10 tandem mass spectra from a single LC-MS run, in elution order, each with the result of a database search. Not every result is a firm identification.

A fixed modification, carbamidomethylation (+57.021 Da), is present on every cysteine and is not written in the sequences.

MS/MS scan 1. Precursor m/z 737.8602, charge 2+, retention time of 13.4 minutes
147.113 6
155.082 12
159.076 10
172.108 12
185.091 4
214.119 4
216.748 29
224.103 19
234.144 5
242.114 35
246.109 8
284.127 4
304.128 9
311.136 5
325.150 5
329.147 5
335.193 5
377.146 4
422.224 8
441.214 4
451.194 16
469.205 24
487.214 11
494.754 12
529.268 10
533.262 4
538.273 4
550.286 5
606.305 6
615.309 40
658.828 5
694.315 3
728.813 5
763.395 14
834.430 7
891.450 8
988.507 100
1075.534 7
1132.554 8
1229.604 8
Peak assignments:
m/z 147.11: y1 +K
m/z 234.14: y2 +S
m/z 335.19: y3 +T
m/z 422.22: y4 +S
m/z 550.29: y5 +Q
m/z 763.40: y8 +GGV
m/z 834.43: y9 +A
m/z 891.45: y10 +G
m/z 988.51: y11 +P
m/z 494.75: y11(2+)
m/z 1075.53: y12 +S
m/z 538.27: y12(2+)
m/z 1132.55: y13 +G
m/z 1229.60: y14 +P
m/z 615.31: y14(2+)
m/z 658.83: y15(2+) +S
m/z 159.08: b2 +TG
m/z 246.11: b3 +S
m/z 487.21: b6 +PGS
m/z 533.26: y5-NH3
m/z 529.27: y12-H2O(2+)
m/z 606.31: y14-H2O(2+)
m/z 325.15: b4-H2O
m/z 469.21: b6-H2O
m/z 694.32: b9-H2O
m/z 155.08: int. PG
m/z 185.09: int. SP
m/z 214.12: int. GGV
m/z 224.10: int. GSP-H2O
m/z 242.11: int. GSP
m/z 329.15: int. SPGS
Best match: TGSPGSPGAGGVQSTSK
Probability: 99%
Competing matches: nothing close
Formula: C59H99N19O25
Bonds covered: 13 of 16
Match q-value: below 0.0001
From protein: Dynein light intermediate chain (DYNC1LI2, A0AAA9TTF2)

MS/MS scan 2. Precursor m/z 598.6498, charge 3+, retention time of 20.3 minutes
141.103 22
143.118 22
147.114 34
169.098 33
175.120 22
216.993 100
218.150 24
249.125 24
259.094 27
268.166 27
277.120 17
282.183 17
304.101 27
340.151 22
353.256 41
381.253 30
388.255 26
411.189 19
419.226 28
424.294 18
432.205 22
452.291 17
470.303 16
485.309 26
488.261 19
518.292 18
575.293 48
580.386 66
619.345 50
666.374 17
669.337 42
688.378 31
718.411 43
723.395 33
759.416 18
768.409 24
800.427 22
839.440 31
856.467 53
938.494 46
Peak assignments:
m/z 175.12: y1 +R
m/z 488.26: y5
m/z 575.29: y6 +S
m/z 688.38: y7 +L
m/z 759.42: y8 +A
m/z 856.47: y9 +P
m/z 666.37: b8
m/z 723.40: b9 +G
m/z 938.49: b12 +AGS
m/z 839.44: y9-NH3
m/z 282.18: int. PAL
Best match: RPAGGGGLGAGSPALSGGQAR
Probability: 90%
Competing matches: nothing close
Formula: C73H124N28O25
Bonds covered: 8 of 20
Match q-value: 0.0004
From protein: Ras-related protein Rab-12 (RAB12, A0AAA9S5W8)

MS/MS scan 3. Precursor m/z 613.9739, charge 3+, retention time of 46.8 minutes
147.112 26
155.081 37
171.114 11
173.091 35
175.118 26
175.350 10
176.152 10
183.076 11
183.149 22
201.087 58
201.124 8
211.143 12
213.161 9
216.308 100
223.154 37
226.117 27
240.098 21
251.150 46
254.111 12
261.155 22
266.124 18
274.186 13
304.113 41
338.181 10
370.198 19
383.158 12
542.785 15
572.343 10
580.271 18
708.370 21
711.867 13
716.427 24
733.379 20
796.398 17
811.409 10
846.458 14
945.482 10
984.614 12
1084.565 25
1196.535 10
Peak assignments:
m/z 147.11: y1 +K
m/z 261.16: y2 +N
m/z 733.38: y6
m/z 846.46: y7 +L
m/z 1084.57: y9 +TH
m/z 542.79: y9(2+)
m/z 201.09: b2 +EA
m/z 711.87: y12-NH3(2+)
m/z 811.41: y14-H2O(2+)
m/z 183.08: b2-H2O
m/z 254.11: b3-H2O
m/z 383.16: b4-H2O
m/z 173.09: a2
m/z 338.18: int. VTH
Best match: EAAEQQVTHLTEELNK
Probability: 90%
Competing matches: nothing close
Formula: C77H126N22O30
Bonds covered: 6 of 15
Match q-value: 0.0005
From protein: Early endosome antigen 1 (EEA1, A0AAA9T7M1)

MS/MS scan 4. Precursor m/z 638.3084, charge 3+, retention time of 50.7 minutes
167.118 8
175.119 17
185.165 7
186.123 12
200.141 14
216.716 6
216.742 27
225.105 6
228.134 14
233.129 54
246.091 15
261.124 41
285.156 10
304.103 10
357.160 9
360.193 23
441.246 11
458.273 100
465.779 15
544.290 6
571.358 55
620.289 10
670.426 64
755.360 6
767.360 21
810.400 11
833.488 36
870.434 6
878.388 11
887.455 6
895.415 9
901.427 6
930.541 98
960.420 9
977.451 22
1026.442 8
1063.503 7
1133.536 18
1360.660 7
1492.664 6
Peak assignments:
m/z 620.29: y5
m/z 767.36: y6 +F
m/z 895.42: y7 +Q
m/z 1026.44: y8 +M
m/z 755.36: y13(2+)
m/z 887.46: b8
m/z 878.39: y7-NH3
m/z 1492.66: y13-NH3
m/z 870.43: b8-NH3
Best match: QKFETPGVMQFTNEEK
Probability: 90%
Competing matches: nothing close
Formula: C84H129N21O28S
Bonds covered: 5 of 15
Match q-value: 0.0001

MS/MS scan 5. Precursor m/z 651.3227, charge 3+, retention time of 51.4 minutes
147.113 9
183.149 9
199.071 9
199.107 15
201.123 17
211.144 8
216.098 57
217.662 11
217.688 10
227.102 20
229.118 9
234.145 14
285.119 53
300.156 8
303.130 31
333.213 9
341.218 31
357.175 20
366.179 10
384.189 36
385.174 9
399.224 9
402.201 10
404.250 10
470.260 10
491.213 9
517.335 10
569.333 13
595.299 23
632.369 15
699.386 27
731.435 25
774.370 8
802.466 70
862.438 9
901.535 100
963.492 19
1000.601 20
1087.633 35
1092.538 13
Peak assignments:
m/z 147.11: y1 +K
m/z 211.14: b2 +IP
m/z 183.15: a2
Best match: IPEGKPENQFAFNGEFK
Probability: 60%
Competing matches: nothing close
Probable co-eluting peptide: TNSVVAVDLAVSK [z=2] - b2 216.10, y2 234.15, b3 303.13, y3 333.21, b4 402.20, y4 404.25, y5 517.34, y7 731.44, y8 802.47, y9 901.54, y10 1000.60, y11 1087.63

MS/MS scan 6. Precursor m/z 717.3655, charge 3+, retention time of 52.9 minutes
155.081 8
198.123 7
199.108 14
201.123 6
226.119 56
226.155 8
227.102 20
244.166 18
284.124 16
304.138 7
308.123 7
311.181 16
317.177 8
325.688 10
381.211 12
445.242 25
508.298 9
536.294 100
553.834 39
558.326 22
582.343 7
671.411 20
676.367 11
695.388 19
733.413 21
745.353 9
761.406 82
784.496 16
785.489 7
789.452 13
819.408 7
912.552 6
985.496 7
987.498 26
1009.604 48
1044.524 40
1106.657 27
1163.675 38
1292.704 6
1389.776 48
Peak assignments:
m/z 676.37: y6
m/z 789.45: y7 +I
m/z 201.12: a2
Best match: VEYQEDRNDLVISETALR
Probability: 60%
Competing matches: nothing close
Probable co-eluting peptide: GPRPQPQPEGPPQLLLGGSPK [z=3] - b2 155.08, y2 244.17, b3 311.18, y5 445.24, b5 536.29, y6 558.33, y7 671.41, b7 761.41, y8 784.50, y9 912.55, b9 987.50, y10 1009.60, b10 1044.52, y11 1106.66, y12 1163.68, y14 1389.78

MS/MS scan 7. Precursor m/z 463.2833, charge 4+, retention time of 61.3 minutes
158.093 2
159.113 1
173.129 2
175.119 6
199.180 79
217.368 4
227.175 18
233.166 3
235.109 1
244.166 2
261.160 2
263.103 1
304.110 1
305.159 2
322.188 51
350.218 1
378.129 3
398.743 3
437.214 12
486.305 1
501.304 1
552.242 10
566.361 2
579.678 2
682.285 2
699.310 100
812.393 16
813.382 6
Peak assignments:
m/z 175.12: y1 +R
m/z 486.31: y4 +PLT
m/z 350.22: y6(2+) +GR
m/z 398.74: y7(2+) +P
m/z 579.68: y15(3+)
m/z 158.09: y1-NH3
m/z 173.13: a2
Best match: LSLRPVFLQPGRPLTR
Probability: 85%
Competing matches: nothing close
Formula: C85H144N26O20
Bonds covered: 5 of 15
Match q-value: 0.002
From protein: Protein RRP5 homolog (PDCD11, A7MB10)

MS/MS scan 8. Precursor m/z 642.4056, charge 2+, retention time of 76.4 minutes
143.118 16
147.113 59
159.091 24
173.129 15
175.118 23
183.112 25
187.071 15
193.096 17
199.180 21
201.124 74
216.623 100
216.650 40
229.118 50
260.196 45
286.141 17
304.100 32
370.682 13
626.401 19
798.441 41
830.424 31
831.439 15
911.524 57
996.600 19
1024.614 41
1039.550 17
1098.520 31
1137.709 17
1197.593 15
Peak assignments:
m/z 147.11: y1 +K
m/z 260.20: y2 +L
m/z 798.44: b7
m/z 911.52: b8 +L
m/z 1024.61: b9 +L
m/z 1137.71: b10 +L
Best match: RATEILNLLLK
Probability: 80%
Competing matches: nothing close

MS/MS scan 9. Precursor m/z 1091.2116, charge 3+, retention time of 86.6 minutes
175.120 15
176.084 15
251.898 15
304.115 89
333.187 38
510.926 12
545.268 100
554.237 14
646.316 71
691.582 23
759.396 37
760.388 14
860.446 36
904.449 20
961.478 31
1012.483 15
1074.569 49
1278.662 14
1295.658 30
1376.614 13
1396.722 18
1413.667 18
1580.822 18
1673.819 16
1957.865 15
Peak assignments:
m/z 175.12: y1 +R
m/z 333.19: y3 +TG
m/z 545.27: y5 +PD
m/z 646.32: y6 +T
m/z 759.40: y7 +L
m/z 860.45: y8 +T
m/z 961.48: y9 +T
m/z 1074.57: y10 +L
m/z 1012.48: b9
m/z 1295.66: b12 +GLI
m/z 1396.72: b13 +T
m/z 1580.82: b15 +LA
m/z 1278.66: b12-NH3
Best match: TRSNPENNVGLITLANDCEVLTTLTPDTGR
Probability: 90%
Competing matches: nothing close
Formula: C135H227N41O51S
Bonds covered: 12 of 29
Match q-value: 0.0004
From protein: 26S proteasome non-ATPase regulatory subunit 4 (PSMD4, Q58DA0)

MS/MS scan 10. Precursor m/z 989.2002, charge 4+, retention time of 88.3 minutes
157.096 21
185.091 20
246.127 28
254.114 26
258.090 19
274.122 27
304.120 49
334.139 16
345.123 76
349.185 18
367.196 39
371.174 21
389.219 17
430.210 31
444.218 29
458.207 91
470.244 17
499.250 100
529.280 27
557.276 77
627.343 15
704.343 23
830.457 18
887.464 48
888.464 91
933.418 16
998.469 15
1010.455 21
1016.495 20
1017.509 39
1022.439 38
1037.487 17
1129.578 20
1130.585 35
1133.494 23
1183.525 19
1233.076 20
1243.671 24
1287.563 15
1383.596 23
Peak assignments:
m/z 1022.44: y9
m/z 1287.56: y11 +HQ
m/z 1183.53: y20(2+)
m/z 1233.08: y21(2+) +V
m/z 998.47: y26(3+)
m/z 185.09: b2 +SP
m/z 345.12: b3 +C
m/z 458.21: b4 +I
m/z 557.28: b5 +V
m/z 704.34: b6 +F
m/z 1133.49: y10-NH3
m/z 157.10: a2
m/z 430.21: a4
m/z 529.28: a5
m/z 334.14: int. FAD
m/z 371.17: int. PCI
m/z 470.24: int. PCIV
Best match: SPCIVFADADLDNAVEFAHQGVFYHQGQCCIAASR
Probability: 90%
Competing matches: nothing close
Formula: C171H253N49O54S3
Bonds covered: 10 of 34
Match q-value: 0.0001
From protein: Aldehyde dehydrogenase 1A1 (ALDH1A1, P48644)

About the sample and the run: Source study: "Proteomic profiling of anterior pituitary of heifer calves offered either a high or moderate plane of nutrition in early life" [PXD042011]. Species sampled: Bos taurus. Sample details: material: anterior pituitary; treatment: high plane of nutrition; time: 21 weeks of age. The protease here was trypsin. MS/MS on Q Exactive HF, fragmentation by HCD.